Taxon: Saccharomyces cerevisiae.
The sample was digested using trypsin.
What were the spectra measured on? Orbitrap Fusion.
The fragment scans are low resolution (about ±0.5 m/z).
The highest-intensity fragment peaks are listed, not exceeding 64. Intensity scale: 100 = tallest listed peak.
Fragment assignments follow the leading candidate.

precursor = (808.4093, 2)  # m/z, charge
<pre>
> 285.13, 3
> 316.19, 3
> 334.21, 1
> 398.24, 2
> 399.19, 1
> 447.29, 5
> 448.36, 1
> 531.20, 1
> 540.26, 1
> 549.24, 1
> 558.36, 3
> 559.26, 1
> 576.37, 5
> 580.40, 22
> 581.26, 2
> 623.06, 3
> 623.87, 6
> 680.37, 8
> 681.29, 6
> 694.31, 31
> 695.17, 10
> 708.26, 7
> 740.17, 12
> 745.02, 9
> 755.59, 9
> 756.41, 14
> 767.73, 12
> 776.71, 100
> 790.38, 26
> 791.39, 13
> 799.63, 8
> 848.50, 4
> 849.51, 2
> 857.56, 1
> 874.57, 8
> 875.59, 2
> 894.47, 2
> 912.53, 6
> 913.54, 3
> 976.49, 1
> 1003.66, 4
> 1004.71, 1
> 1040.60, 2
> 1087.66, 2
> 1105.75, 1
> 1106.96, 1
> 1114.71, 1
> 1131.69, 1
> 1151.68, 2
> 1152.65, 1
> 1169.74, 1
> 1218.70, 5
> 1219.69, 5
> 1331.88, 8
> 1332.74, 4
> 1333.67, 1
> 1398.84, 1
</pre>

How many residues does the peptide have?
A total of 14 residues.

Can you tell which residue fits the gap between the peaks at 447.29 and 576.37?
Difference 129.08, in line with glutamate (E) (residue mass 129.04).

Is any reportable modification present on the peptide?
Yes: oxidation on M2.

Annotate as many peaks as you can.
b_2 = 285.13; b_3 = 398.24; y_4 = 447.29; y_4 iso1 = 448.36; y_5-H2O = 558.36; y_5 = 576.37; y_13++ = 740.17; precursor-H2O++ = 799.63; y_8 = 874.57; y_8 iso1 = 875.59; b_8-H2O = 894.47; b_8 = 912.53; b_8 iso1 = 913.54; y_9 = 1003.66; y_9 iso1 = 1004.71; b_9 = 1040.60; b_10-H2O = 1151.68; y_11 = 1218.70; y_11 iso1 = 1219.69; y_12 = 1331.88; y_12 iso1 = 1332.74

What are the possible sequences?
1. HM[Oxidation]ISQEGIKETQAK	very strong

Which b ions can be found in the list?
b2, b3, b8 and b9.

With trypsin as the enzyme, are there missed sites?
1: after K9.

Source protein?
SWI/SNF chromatin-remodeling complex subunit SWI1 (SWI1, P09547), residues 491 to 504.

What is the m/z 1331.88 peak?
At m/z 1331.88 the ion is y_12, which denotes the last 12 residues (ISQEGIKETQAK), charge 1+.